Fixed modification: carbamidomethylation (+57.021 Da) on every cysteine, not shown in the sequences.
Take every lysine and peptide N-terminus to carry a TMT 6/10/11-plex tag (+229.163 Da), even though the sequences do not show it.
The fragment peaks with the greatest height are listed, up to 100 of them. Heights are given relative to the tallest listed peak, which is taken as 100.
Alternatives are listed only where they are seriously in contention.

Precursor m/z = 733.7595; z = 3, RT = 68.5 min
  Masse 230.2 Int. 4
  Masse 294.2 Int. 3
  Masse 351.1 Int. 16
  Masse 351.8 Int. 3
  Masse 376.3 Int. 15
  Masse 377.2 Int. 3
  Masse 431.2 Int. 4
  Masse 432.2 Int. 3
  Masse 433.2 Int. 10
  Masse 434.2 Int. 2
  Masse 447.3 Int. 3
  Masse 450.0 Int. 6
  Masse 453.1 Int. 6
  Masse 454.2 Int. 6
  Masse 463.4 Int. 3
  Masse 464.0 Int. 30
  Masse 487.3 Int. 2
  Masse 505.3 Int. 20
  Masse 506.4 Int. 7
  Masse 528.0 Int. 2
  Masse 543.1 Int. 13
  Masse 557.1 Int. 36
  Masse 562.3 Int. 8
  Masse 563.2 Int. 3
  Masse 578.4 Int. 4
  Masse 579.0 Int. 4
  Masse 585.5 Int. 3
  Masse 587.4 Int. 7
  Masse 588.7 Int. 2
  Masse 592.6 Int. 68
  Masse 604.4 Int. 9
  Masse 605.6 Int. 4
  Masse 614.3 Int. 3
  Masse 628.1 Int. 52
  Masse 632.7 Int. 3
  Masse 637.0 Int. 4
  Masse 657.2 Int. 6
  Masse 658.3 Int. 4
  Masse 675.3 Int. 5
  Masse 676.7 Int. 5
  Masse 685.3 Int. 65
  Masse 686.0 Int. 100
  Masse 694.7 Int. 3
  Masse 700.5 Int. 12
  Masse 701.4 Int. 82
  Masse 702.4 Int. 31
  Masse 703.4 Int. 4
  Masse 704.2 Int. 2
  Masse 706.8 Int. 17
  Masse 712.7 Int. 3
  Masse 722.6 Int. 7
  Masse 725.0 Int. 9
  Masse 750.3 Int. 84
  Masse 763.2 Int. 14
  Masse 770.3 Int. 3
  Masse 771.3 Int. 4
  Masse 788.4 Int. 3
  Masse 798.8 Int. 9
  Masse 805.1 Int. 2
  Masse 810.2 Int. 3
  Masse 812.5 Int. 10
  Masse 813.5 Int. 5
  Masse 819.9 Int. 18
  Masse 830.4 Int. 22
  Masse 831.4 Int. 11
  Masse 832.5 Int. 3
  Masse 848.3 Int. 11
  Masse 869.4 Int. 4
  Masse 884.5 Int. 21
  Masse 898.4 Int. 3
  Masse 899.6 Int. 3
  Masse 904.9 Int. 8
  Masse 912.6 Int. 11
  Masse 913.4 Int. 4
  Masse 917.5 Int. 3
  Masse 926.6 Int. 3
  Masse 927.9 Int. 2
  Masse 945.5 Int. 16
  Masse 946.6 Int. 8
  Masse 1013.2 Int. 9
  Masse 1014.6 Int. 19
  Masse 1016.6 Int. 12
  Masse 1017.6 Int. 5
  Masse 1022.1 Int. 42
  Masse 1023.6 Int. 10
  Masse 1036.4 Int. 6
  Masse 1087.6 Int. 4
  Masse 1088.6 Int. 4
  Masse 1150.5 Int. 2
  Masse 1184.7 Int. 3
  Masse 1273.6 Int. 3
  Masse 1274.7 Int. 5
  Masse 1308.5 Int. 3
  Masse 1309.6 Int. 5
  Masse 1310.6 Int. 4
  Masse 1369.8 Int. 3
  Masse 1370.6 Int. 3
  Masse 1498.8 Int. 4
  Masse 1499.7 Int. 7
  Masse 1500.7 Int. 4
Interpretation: KLPEWAADEPVEK
Match confidence: very strong
Mods: only the fixed ones
Elemental formula: C93[13C]12H166N19[15N]3O28
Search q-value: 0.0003
Protein match: Aldehyde dehydrogenase, dimeric NADP-preferring (ALDH3A1, P30838)
Measured neutral mass: 2198.257 Da
Order not fixed by the main ion series: K1-L2, P3-E4
Identified fragments: 351.1 is b2²⁺ or y4²⁺ | 376.3 is y1 | 377.2 is y1 iso1 | 464.0 is b4²⁺ | 487.3 is y2-H2O | 505.3 is y2 | 506.4 is y2 iso1 | 557.1 is b5²⁺ | 592.6 is b6²⁺ | 604.4 is y3 | 605.6 is y3 iso1 | 628.1 is b7²⁺ | 685.3 is b8²⁺ | 700.5 is b2 | 701.4 is y4 | 702.4 is y4 iso1 | 750.3 is y11²⁺ or b9²⁺ | 812.5 is y5-H2O | 830.4 is y5 | 831.4 is y5 iso1 | 848.3 is b11²⁺ | 912.6 is b12²⁺ | 926.6 is b4 | 945.5 is y6 | 946.6 is y6 iso1 | 1016.6 is y7 | 1017.6 is y7 iso1 | 1087.6 is y8 | 1088.6 is y8 iso1 | 1273.6 is y9 | 1369.8 is b8 | 1370.6 is b8 iso1 | 1498.8 is b9 | 1499.7 is y11 | 1500.7 is y11 iso1

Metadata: Origin (species): Homo sapiens. Experimental condition: material: bronchoalveolar lavage fluid supernatant; mixed groups: active TB pretreatment and end of treatment in one TMT set; extract: albumin and IgG depleted, C18 StageTip fractionated peptides; fraction: fraction 3. Protease: trypsin. MS/MS on Orbitrap Fusion Lumos, fragmentation by CID. Fragment tolerance: 0.5 m/z.